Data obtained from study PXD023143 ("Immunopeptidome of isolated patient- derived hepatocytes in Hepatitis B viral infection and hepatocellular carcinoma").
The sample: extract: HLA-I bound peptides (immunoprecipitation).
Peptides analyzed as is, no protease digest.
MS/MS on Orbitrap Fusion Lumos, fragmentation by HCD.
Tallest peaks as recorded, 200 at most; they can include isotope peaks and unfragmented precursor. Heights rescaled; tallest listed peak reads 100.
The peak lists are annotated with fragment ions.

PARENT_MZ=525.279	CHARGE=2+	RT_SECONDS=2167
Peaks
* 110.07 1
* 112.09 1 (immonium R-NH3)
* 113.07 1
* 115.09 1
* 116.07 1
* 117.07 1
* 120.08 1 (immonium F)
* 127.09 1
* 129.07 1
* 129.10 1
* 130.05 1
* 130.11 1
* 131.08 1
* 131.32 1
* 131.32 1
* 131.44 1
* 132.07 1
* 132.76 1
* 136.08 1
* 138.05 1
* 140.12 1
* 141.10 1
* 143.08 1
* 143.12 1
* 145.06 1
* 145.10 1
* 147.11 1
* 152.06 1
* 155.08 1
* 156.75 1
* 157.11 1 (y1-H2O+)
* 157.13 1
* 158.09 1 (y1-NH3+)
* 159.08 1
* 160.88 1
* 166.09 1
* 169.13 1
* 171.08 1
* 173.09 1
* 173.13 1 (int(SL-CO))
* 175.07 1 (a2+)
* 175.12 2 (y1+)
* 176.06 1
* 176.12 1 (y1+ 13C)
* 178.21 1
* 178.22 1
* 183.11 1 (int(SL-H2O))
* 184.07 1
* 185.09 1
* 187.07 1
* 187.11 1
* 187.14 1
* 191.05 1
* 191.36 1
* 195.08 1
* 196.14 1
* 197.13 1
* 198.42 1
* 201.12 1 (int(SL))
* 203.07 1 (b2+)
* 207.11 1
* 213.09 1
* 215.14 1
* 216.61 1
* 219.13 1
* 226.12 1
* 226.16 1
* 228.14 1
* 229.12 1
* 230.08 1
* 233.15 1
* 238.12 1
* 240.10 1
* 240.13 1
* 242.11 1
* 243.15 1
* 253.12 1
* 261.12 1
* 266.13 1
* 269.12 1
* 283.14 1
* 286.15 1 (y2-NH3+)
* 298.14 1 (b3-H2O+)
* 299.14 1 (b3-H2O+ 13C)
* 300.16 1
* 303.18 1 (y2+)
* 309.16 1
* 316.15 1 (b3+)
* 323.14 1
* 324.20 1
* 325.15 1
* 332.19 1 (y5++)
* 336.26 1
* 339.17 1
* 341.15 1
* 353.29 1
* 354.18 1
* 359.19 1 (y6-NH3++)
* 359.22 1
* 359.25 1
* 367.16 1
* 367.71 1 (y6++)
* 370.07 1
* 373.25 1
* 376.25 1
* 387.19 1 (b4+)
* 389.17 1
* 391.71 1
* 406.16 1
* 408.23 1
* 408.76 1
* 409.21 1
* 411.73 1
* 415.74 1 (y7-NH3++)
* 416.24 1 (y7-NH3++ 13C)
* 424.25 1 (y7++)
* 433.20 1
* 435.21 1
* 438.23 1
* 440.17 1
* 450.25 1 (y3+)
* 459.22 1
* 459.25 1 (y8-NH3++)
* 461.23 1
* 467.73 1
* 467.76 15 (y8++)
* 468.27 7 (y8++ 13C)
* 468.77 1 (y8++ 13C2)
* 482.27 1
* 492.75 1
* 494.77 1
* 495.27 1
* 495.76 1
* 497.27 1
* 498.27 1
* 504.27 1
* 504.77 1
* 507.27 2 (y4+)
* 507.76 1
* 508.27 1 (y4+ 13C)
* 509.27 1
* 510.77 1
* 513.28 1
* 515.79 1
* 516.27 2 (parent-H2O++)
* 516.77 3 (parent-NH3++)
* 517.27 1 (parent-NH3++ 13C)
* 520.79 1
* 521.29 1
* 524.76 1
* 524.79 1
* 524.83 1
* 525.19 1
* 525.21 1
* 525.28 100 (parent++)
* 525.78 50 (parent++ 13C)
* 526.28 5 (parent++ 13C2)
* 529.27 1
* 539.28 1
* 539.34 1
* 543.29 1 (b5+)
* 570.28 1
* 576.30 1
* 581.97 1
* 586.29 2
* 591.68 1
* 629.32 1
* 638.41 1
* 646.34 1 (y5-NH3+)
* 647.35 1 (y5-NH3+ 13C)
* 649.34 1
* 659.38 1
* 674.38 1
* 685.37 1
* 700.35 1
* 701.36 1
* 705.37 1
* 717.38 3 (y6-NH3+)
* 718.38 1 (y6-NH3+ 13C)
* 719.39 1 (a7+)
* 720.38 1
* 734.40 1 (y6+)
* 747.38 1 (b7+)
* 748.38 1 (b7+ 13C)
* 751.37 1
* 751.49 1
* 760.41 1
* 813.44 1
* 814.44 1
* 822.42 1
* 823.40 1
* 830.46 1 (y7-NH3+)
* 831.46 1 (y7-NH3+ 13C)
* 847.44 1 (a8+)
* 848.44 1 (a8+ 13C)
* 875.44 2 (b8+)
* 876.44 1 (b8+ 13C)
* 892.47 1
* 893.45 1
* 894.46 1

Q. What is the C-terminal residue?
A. Arginine (R)

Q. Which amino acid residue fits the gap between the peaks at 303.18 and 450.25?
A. The separation is 147.07, consistent with phenylalanine (F) at residue mass 147.07.

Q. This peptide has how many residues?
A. 9 residues long.

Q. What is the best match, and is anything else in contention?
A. DSLARGFQR
P(correct): 0.99
Competing matches: none found